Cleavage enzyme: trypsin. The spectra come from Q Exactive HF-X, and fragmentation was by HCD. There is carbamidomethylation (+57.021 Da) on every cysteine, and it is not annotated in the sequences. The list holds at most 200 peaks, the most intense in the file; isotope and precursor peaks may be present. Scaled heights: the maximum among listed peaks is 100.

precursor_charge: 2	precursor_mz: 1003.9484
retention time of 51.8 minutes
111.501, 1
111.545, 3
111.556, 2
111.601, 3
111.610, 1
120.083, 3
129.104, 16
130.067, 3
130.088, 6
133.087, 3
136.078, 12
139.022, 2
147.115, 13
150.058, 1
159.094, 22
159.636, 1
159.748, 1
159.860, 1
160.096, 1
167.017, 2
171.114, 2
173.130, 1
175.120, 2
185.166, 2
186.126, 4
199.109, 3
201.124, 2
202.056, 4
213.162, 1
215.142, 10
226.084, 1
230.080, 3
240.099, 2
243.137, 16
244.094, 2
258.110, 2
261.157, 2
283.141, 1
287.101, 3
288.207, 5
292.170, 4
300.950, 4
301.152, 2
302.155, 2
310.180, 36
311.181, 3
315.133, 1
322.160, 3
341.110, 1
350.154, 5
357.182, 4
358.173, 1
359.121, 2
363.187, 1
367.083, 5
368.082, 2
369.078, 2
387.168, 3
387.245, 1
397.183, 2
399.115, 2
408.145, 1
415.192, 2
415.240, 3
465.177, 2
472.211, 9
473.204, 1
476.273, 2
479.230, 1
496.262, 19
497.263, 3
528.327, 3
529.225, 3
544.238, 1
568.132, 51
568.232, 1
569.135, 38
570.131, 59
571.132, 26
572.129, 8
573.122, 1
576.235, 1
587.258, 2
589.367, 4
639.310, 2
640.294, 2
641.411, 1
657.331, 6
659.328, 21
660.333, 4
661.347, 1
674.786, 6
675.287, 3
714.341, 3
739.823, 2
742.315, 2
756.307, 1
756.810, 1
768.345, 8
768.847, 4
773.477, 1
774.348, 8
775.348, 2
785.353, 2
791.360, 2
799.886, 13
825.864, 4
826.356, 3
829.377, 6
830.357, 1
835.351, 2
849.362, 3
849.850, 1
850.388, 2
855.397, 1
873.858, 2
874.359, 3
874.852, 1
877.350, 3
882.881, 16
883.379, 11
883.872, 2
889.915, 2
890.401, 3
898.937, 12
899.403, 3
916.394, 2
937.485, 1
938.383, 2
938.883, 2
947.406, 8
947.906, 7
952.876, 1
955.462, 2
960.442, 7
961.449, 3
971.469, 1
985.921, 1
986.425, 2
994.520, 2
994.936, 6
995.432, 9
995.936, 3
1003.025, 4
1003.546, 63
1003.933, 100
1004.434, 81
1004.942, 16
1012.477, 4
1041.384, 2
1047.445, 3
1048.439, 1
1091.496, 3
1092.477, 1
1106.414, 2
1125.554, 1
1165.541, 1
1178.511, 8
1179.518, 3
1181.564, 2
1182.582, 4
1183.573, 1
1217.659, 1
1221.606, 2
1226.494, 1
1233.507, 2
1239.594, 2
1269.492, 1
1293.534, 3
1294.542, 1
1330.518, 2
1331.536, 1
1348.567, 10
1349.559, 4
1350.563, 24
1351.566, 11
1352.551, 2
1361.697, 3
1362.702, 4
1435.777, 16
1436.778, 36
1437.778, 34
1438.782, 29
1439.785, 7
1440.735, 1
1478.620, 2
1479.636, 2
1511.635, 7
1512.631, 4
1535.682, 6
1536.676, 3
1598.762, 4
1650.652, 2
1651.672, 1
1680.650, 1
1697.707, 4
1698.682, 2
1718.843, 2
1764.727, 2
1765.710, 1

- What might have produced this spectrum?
  IENDGKGDSMWDYWYK
Certainty: secure

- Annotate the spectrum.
  129.10 = y1-H2O, 130.09 = y1-NH3, 136.08 = imm(Y), 147.12 = y1, 159.09 = imm(W), 186.13 = int. GK, 215.14 = a2, 226.08 = int. EN-H2O, 230.08 = int. ND, 243.14 = b2, 244.09 = int. EN, 287.10 = int. NDG, 292.17 = y2-H2O, 310.18 = y2, 311.18 = y2 13C, 322.16 = int. YW-CO, 350.15 = int. YW, 357.18 = b3, 415.19 = b8(2+), 472.21 = b4, 479.23 = y3-NH3, 496.26 = y3, 497.26 = y3 13C, 529.23 = b5, 639.31 = b6-H2O, 640.29 = b6-NH3, 657.33 = b6, 659.33 = y4, 660.33 = y4 13C, 674.79 = b12(2+), 675.29 = b12(2+) 13C, 714.34 = b7, 739.82 = y11(2+), 756.31 = b13(2+), 756.81 = b13(2+) 13C, 768.35 = y12(2+), 768.85 = y12(2+) 13C, 774.35 = y5, 775.35 = y5 13C, 825.86 = y13(2+), 829.38 = b8, 849.36 = b14(2+), 874.36 = y14-NH3(2+), 882.88 = y14(2+), 883.38 = y14(2+) 13C, 938.38 = y15-H2O(2+), 938.88 = y15-H2O(2+) 13C, 947.41 = y15(2+), 947.91 = y15(2+) 13C, 960.44 = y6, 961.45 = y6 13C, 994.94 = precursor-H2O(2+), 995.43 = precursor-NH3(2+), 995.94 = precursor-NH3(2+) 13C, 1047.45 = b10, 1048.44 = b10 13C, 1091.50 = y7, 1178.51 = y8, 1179.52 = y8 13C, 1293.53 = y9, 1294.54 = y9 13C, 1348.57 = b12, 1349.56 = b12 13C, 1350.56 = y10, 1351.57 = y10 13C, 1511.64 = b13, 1512.63 = b13 13C, 1535.68 = y12, 1536.68 = y12 13C, 1697.71 = b14, 1764.73 = y14

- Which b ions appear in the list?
  b2, b3, b4, b5, b6, b7, b8, b10, b12, b13 and b14.

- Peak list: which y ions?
  y1, y2, y3, y4, y5, y6, y7, y8, y9, y10, y11, y12, y13, y14 and y15.

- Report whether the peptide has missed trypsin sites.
  1 skipped, after K6.

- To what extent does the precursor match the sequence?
  The calculated m/z equals 1003.9331; accordingly, the error equals +15.2 ppm.